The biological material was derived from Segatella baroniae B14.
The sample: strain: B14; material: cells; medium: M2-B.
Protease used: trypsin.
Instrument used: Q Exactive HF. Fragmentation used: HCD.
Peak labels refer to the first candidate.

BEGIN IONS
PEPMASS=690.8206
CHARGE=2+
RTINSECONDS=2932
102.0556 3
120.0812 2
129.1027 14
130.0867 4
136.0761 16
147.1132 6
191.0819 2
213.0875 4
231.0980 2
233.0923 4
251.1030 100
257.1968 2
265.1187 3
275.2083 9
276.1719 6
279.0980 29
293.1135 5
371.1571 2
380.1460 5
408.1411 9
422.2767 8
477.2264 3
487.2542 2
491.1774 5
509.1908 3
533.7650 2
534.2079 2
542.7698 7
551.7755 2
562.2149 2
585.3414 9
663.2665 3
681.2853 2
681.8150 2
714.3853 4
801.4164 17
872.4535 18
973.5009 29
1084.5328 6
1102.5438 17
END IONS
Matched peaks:
147.1132: y1
275.2083: y2
422.2767: y3
585.3414: y4
714.3853: y5
801.4164: y6
872.4535: y7
973.5009: y8
487.2542: y8 2+
1102.5438: y9
551.7755: y9 2+
279.0980: b2
408.1411: b3
509.1908: b4
129.1027: y1-H2O
130.0867: y1-NH3
257.1968: y2-H2O
1084.5328: y9-H2O
542.7698: y9-H2O 2+
491.1774: b4-H2O
562.2149: b5-H2O
251.1030: a2
380.1460: a3
681.8150: parent-H2O 2+
213.0875: int ET-H2O
231.0980: int ET
265.1187: int YE-CO
276.1719: int FK
293.1135: int YE
102.0556: imm E
120.0812: imm F
136.0761: imm Y
Candidate: DYETASEYFKK
Estimated confidence: very strong, 99%
Other contenders: -
Modified residues: none
Molecular formula: C63H89N13O22
Bonds covered: 9 of 10
Protein: Outer membrane assembly lipoprotein YfiO (yfiO, D8DYB0)
Location: 83-93